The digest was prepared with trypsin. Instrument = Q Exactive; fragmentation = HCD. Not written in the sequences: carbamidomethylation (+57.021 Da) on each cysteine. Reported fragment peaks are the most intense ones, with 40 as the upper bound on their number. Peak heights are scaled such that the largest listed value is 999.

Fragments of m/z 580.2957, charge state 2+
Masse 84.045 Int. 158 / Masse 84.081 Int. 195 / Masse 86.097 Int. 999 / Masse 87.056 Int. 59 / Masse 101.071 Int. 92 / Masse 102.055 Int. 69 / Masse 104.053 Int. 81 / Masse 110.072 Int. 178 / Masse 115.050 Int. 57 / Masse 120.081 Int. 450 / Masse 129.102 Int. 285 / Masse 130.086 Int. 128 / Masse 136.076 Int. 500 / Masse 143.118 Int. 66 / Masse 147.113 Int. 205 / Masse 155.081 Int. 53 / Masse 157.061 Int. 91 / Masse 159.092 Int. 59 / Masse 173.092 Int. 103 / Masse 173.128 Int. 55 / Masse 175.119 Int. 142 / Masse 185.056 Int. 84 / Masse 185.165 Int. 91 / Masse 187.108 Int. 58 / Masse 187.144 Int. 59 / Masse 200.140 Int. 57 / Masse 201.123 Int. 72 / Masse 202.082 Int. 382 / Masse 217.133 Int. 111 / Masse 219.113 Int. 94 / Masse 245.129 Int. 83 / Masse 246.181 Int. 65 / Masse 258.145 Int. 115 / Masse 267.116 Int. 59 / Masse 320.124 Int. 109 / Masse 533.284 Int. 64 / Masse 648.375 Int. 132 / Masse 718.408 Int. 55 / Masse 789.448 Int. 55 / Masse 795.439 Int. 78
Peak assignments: y1 +K 147.113, y2 +V 246.181, y6 648.375, y7 +F 795.439, b2 +SN 202.082, y1-H2O 129.102, y1-NH3 130.086, b2-NH3 185.056, imm(K-NH3) 84.081, imm(L/I) 86.097, imm(N) 87.056, imm(M) 104.053, imm(F) 120.081, imm(Y) 136.076
Top hit: SNYFGTMLVK (confidence 99%)
Modifications: none
Formula: C53H82N12O15S
Precursor mass error: +2.2 ppm
Share of listed intensity explained: 62%
Measured neutral mass: 1158.577 Da
Stretches of unproven order: S1-N2, G5-L8